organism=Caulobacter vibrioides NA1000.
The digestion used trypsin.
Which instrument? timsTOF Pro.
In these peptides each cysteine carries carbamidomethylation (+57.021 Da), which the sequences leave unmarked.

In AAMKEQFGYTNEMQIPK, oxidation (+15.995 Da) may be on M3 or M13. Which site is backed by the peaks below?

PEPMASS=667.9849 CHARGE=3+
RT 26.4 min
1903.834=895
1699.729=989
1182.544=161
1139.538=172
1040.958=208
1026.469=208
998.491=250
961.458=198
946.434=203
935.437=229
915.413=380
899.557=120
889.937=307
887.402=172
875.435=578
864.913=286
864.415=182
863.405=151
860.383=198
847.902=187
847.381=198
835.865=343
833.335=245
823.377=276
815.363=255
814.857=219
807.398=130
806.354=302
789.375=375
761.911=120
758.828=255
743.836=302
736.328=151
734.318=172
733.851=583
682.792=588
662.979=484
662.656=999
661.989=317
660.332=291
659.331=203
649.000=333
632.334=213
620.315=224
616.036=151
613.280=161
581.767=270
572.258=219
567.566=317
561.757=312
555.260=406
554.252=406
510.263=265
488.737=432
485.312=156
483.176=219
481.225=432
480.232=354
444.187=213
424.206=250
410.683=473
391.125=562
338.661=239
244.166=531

M13, not M3, is consistent with y8²⁺ at 488.737, y14²⁺ at 864.913 and y7 at 875.435. It is on M13, making the peptide AAMKEQFGYTNEM[Oxidation]QIPK.

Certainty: confident
Peak assignments:
y2	244.166
y4	485.312
y5	632.334
y7	875.435
y8²⁺	488.737
y9	1139.538
y14²⁺	864.913
b6	659.331
b8	863.405
b9	1026.469
y8-NH3²⁺	480.232
y9-NH3²⁺	561.757
b7-NH3	789.375
b10-H2O²⁺	555.260
precursor-H2O³⁺	661.989
int(NEM[Oxidation])	391.125